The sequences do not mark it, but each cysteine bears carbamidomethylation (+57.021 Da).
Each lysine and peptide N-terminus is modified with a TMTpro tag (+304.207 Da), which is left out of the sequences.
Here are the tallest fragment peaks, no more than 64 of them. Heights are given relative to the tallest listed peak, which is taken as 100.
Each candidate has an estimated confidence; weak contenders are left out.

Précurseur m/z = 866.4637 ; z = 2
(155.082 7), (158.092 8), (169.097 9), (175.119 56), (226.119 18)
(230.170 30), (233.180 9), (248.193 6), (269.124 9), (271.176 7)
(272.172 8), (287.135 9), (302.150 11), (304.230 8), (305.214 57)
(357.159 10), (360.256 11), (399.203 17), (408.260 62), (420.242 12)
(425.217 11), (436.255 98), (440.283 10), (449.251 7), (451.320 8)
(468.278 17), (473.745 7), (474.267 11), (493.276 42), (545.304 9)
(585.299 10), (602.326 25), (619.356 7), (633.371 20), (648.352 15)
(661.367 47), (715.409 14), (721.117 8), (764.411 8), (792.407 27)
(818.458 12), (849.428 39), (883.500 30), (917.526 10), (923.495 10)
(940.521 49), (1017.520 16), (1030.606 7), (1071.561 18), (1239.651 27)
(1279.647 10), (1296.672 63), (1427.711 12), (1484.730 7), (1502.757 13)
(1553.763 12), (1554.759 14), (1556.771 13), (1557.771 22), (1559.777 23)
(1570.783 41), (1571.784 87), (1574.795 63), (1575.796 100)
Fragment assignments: 175.119 (y1), 474.267 (y4), 545.304 (y5), 602.326 (y6), 715.409 (y7), 883.500 (y9), 940.521 (y10), 1071.561 (y11), 1239.651 (y13), 1296.672 (y14), 436.255 (b1), 493.276 (b2), 661.367 (b4), 792.407 (b5), 849.428 (b6), 1017.520 (b8), 158.092 (y1-NH3), 287.135 (y2-NH3), 585.299 (y6-NH3), 923.495 (y10-NH3), 1279.647 (y14-NH3), 408.260 (a1), 633.371 (a4), 764.411 (a5), 155.082 (internal GP), 169.097 (internal PA), 226.119 (internal GPA), 357.159 (internal GPAM), 305.214 (tag ion)
Candidates:
* MGPAMGPALGAGIER: near certain
Calculated monoisotopic mass: 1730.9132 Da
Precursor mass error: -0.2 ppm
Share of listed intensity explained: 55%
Cleavages seen: 10 of 14
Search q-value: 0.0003
Stretches of unproven order: P3-A4, P7-A8, G12-E14

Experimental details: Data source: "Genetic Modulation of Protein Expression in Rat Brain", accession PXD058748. This sample is of Rattus norvegicus origin. Conditions of this sample: material: whole brain. Protease used: trypsin. Instrument: Orbitrap Fusion, HCD.